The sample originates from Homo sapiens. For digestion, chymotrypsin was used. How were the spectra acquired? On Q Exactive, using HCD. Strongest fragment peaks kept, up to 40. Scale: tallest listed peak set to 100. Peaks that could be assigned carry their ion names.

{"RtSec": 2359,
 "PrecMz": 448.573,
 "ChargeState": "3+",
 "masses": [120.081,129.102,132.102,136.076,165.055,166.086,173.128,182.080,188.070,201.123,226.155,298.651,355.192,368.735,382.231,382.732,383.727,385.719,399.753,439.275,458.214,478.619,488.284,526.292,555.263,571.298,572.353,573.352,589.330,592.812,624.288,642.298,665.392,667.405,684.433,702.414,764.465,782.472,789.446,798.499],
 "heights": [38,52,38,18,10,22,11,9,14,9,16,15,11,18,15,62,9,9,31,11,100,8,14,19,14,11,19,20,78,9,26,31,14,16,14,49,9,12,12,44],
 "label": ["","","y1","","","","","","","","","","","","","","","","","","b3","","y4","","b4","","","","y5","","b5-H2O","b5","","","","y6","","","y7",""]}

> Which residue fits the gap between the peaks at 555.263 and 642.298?
The residue mass of serine (S) is 87.032, which matches the gap of 87.035.

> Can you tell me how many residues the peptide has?
It contains 11 residues.

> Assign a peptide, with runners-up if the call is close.
RWDPSLTREAL - confident, 99%

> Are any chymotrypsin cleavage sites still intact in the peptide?
2, after W2 and L6.

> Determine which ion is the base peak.
m/z: 458.214 | Ion: b3 | Description: the first 3 residues (RWD), charge 1+

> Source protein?
Mannosyl-oligosaccharide glucosidase (MOGS, Q13724), residues 461 to 471.